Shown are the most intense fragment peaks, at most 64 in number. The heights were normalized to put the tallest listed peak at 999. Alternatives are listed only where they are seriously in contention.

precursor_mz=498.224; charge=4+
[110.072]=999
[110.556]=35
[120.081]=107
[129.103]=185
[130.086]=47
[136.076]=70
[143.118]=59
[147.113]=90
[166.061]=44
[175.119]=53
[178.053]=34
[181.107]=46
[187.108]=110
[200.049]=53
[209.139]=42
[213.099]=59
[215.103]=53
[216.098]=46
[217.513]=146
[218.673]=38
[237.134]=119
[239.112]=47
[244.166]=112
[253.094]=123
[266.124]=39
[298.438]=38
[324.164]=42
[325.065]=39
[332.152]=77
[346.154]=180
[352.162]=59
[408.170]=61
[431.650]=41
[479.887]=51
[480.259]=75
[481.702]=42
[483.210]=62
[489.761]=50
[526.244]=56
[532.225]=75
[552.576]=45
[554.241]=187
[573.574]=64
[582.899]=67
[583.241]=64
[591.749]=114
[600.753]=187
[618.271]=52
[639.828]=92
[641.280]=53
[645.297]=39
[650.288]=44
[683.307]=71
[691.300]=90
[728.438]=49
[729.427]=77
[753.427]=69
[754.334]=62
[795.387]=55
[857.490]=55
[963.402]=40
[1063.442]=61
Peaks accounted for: 110.072: imm(H), 120.081: imm(F), 129.103: y_1-18, 130.086: y_1-17, 147.113: y_1, 187.108: DV-28 internal, 209.139: HV-28 internal, 215.103: DV internal, 237.134: HV internal, 239.112: HT internal, 244.166: y_2, 253.094: b_2, 324.164: a_3, 346.154: b_6^2+, 352.162: b_3, 408.170: y_6^2+, 481.702: y_7^2+, 483.210: b_4, 526.244: a_5, 532.225: y_8^2+, 554.241: b_5, 582.899: b_14^3+, 591.749: y_9-18^2+, 600.753: y_9^2+, 618.271: y_15^3+, 641.280: y_10-18^2+, 650.288: y_10^2+, 691.300: b_6, 754.334: y_12^2+, 1063.442: y_8
First choice: HDVMAHVHTFGH[+57.0215]C[+57.0215]C[+57.0215]PK
Estimated confidence: leaning
Neutral mass: 1988.867 Da

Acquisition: The sample comes from Homo sapiens. The digestion used trypsin. For these measurements the instrument was Q Exactive and fragmentation was done by HCD.